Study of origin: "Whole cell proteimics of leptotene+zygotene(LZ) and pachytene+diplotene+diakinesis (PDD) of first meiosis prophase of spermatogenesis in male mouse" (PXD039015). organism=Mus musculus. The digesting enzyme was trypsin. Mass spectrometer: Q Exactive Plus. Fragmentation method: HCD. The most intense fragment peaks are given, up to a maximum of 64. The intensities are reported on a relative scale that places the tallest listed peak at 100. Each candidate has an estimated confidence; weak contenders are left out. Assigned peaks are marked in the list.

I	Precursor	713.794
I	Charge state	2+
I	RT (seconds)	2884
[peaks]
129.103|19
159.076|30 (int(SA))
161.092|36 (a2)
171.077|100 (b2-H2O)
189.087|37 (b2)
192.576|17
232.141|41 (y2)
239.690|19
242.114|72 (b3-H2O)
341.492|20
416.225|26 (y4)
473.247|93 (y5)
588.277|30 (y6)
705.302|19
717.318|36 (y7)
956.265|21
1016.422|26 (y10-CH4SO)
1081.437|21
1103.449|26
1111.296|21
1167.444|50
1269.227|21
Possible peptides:
#1 TSASSEM(+15.99)EDGPSGR: firm
Molecular formula: C53H87N17O27S
Calculated mass: 1425.5678 Da
Intensity explained: 68%
Cleavages seen: 6 of 13
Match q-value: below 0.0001